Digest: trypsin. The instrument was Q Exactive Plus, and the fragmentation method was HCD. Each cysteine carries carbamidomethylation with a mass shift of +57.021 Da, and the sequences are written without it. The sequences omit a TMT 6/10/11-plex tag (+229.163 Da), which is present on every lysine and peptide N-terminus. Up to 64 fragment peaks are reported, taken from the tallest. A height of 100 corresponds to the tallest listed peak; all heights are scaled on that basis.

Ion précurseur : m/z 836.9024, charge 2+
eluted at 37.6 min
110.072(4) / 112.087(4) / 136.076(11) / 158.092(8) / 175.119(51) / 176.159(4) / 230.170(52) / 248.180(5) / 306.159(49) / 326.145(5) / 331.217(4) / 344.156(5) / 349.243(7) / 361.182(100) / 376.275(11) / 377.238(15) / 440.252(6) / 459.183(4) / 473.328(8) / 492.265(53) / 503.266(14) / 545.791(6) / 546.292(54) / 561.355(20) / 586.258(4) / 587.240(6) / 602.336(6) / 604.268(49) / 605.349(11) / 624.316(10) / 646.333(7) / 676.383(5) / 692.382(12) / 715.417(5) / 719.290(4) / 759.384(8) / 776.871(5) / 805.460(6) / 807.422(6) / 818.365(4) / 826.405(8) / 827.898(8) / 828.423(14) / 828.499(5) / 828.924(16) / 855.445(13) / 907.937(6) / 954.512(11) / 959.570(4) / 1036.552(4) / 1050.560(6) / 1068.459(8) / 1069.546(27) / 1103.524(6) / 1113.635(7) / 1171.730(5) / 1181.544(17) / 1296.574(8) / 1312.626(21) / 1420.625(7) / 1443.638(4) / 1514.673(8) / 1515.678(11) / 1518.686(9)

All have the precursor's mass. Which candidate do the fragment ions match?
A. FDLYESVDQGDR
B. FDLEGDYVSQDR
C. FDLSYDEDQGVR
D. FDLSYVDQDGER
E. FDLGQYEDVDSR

D

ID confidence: 99%
Fragment assignments: 175.119 [y1 +R]; 361.182 [y3 +GE]; 604.268 [y5 +QD]; 719.290 [y6 +D]; 818.365 [y7 +V]; 1068.459 [y9 +SY]; 1181.544 [y10 +L]; 1296.574 [y11 +D]; 377.238 [b1 +F]; 492.265 [b2 +D]; 605.349 [b3 +L]; 692.382 [b4 +S]; 855.445 [b5 +Y]; 954.512 [b6 +V]; 1069.546 [b7 +D]; 1312.626 [b9 +QD]; 158.092 [y1-NH3]; 344.156 [y3-NH3]; 459.183 [y4-NH3]; 586.258 [y5-H2O]; 587.240 [y5-NH3]; 349.243 [a1]; 827.898 [precursor-H2O^2]; 112.087 [imm. R-NH3]; 136.076 [imm. Y]; 230.170 [whole tag]